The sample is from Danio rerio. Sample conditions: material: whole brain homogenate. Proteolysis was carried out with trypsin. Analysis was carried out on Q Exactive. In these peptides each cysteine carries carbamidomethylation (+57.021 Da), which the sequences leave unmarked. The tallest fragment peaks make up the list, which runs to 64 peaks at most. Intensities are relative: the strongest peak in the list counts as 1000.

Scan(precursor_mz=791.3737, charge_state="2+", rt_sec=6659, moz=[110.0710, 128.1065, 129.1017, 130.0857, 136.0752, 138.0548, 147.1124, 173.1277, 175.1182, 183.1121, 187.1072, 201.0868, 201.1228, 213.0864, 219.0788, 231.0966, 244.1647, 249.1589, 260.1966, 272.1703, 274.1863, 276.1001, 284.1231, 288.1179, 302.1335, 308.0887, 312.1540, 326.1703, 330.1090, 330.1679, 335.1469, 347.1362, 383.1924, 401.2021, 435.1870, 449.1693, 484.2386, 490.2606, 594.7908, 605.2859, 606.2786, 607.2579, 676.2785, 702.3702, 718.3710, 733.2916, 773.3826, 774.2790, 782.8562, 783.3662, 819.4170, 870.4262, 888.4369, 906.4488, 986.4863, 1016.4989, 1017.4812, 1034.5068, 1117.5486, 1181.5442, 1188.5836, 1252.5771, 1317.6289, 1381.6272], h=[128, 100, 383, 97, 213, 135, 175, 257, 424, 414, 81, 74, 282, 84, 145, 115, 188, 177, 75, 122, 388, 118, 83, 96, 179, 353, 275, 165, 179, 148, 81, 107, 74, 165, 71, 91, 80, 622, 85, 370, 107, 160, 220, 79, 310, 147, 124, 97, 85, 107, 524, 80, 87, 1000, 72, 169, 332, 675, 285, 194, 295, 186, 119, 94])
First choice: VTEAM[Oxidation]QSTLDSEVR (prob. 99%)
Modified residues: oxidation on M5
Chemical formula: C63H108N18O27S
Precursor mass error: -1.5 ppm
Share of listed intensity explained: 68%
Cleavages seen: 11 of 13
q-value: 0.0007
Measured neutral mass: 1580.733 Da
Stretches of unproven order: V1-T2, S11-E12
Fragment matches:
175.1182	y1
274.1863	y2
490.2606	y4
605.2859	y5
718.3710	y6
819.4170	y7
906.4488	y8
1034.5068	y9
1181.5442	y10
1252.5771	y11
1381.6272	y12
201.1228	b2
330.1679	b3
401.2021	b4
888.4369	y8-H2O
1016.4989	y9-H2O
1017.4812	y9-NH3
1117.5486	y10-CH4SO
1188.5836	y11-CH4SO
1317.6289	y12-CH4SO
183.1121	b2-H2O
312.1540	b3-H2O
383.1924	b4-H2O
484.2386	b5-CH4SO
173.1277	a2
782.8562	parent-NH3^2
201.0868	int. EA
213.0864	int. TE-H2O
219.0788	int. AM[Oxidation]
231.0966	int. TE
276.1001	int. M[Oxidation]Q
284.1231	int. TEA-H2O
302.1335	int. TEA
347.1362	int. AM[Oxidation]Q
449.1693	int. TEAM[Oxidation]